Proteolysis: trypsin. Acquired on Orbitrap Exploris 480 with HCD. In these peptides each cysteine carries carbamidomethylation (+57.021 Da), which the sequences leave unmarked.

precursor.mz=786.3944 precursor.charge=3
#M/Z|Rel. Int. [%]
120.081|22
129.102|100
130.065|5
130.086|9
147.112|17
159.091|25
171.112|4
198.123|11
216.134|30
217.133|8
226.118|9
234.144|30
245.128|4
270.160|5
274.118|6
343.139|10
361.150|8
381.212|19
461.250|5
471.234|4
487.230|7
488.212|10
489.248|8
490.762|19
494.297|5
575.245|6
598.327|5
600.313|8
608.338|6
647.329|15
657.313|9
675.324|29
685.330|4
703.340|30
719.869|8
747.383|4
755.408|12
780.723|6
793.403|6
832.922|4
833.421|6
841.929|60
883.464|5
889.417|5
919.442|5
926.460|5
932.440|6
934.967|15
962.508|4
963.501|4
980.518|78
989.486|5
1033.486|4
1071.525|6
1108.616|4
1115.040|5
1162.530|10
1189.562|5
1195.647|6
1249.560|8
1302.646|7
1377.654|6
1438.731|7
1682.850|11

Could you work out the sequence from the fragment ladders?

The precursor has m/z 786.3944 and charge 3+, which gives a neutral mass of 2356.161 Da.

y series, reading in from the C-terminus, initial value water plus a proton (19.018):
y1 147.112: +128.094 = K
y2 234.144: +87.032 = S
y3 381.212: +147.068 = F
y4 494.297: +113.085 = L/I
y5 608.338: +114.041 = N
y6 755.408: +147.070 = F
y7 883.464: +128.056 = Q
y8 980.518: +97.054 = P
y9 1108.616: +128.098 = K
y10 1195.647: +87.031 = S
y 1438.731: +243.084 = a gap that may be D + Q, or E + N, or G + W (this step gives no order)
y 1682.850: +244.119 = a gap that may be F + P, or L/I + M (this step gives no order)
From the end of the y ladder to the whole peptide (MH+): 674.32 = a gap that this step does not resolve

b fragments, read from the N-terminus, starting with one proton (1.007):
b2 216.134: +215.127 = a gap that may be K + S (this step gives no order)
b4 489.248: +273.114 = a gap that may be C(+57.02) + L/I, or S + W (this step gives no order)
b5 675.324: +186.076 = W
b7 919.442: +244.118 = a gap that may be F + P, or L/I + M (this step gives no order)
b 1033.486: +114.044 = maybe N, or G + G
b 1162.530: +129.044 = E
b 1249.560: +87.030 = S
b 1377.654: +128.094 = K

From these steps alone: [215.127][273.114]W[244.118][114.044]ESKPQFNLFSK. Each L may be isoleucine.

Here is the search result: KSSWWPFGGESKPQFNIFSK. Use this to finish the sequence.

KS weighs 215.127, for the gap of 215.127.
SW weighs 273.111, for the gap of 273.114.
PF weighs 244.121, for the gap of 244.118.
GG weighs 114.043, for the gap of 114.044.
The peptide's calculated mass is 2356.164 Da.

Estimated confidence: 99%
Annotation: 129.102 y1-H2O, 980.518 y8, 841.929 y15²⁺, 234.144 y2, 216.134 b2, 675.324 b5, 159.091 imm. W, 120.081 imm. F, 381.212 y3, 490.762 y8²⁺, 147.112 y1, 647.329 a5, 934.967 y16²⁺, 755.408 y6, 198.123 b2-H2O, 1682.850 y15, 1162.530 b10, 343.139 int SSW-H2O, 488.212 int PFGGE, 226.118 int PQ, 130.086 y1-NH3, 657.313 b5-H2O, 1249.560 b11, 600.313 int PQFNI, 361.150 int SSW, 489.248 b4, 719.869 y13²⁺, 1438.731 y13, 487.230 int PQFN, 1195.647 y10, 793.403 y14²⁺, 608.338 y5, 575.245 int PFGGES, 833.421 y15-NH3²⁺, 274.118 int SW, 1071.525 y18²⁺, 1377.654 b12, 932.440 b16²⁺, 780.723 parent-NH3³⁺, 461.250 a4, 883.464 y7, 919.442 b7, 1115.040 y19²⁺, 494.297 y4, 598.327 y10²⁺, 926.460 y16-NH3²⁺, 832.922 y15-H2O²⁺, 245.128 b4²⁺, 747.383 int PQFNIF, 962.508 y8-H2O, 1108.616 y9, 471.234 b4-H2O, 1033.486 b9